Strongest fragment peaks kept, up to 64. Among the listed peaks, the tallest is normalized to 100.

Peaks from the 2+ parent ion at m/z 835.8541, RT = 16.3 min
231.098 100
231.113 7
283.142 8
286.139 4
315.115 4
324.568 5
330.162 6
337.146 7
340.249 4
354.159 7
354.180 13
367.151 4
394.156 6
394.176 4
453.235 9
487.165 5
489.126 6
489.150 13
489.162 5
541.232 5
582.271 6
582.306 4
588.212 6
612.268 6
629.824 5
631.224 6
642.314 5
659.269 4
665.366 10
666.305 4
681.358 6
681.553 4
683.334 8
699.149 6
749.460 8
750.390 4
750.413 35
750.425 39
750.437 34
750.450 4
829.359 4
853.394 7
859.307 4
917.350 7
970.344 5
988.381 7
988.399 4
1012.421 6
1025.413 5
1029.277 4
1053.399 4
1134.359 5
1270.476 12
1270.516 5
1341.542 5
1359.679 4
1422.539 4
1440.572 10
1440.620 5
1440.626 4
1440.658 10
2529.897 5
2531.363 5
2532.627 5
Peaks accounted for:
231.098,y2
489.150,b4
354.180,int(PNAA)
683.334,y7
283.142,int(PNA)
988.381,b9
1012.421,y10
588.212,b5
330.162,y3
1440.620,b14
1341.542,b13
1270.516,b12
970.344,b9-H2O
666.305,y7-NH3
659.269,b6
859.307,b8
Peptide candidates:
1) DEDEVAAEEPNAAVPD: 0.99
Modified residues: none
Molecular formula: C68H103N17O32
Calculated monoisotopic mass: 1669.6955 Da
Explained intensity: 36%
Precursor neutral mass: 1669.694 Da

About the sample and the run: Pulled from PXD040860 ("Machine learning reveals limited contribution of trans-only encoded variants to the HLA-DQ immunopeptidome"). Derived from Homo sapiens. HLA-DQ-bound peptides were purified with an HLA-DQ-specific antibody from 16 HLA-homozygous B lymphoblastoid cell lines covering 14 frequent HLA-DQ molecules. The data were used to train and evaluate a peptide presentation predictor and to test whether trans-only HLA-DQ alpha/beta variants contribute to the HLA-DQ immunopeptidome. Each cell line's eluate was fractionated by reversed-phase HPLC, and each fraction was run separately. The sample: run type: fraction series; strain: IHW09023; material: HLA-homozygous B lymphoblastoid cells; medium: RPMI with 15% fetal bovine serum and sodium pyruvate; extract: HLA-DQ-bound peptides (SPVL3 antibody affinity eluate); fraction: RP-HPLC fraction 18. Prep note: protease digestion skipped. Instrument used: TripleTOF 5600.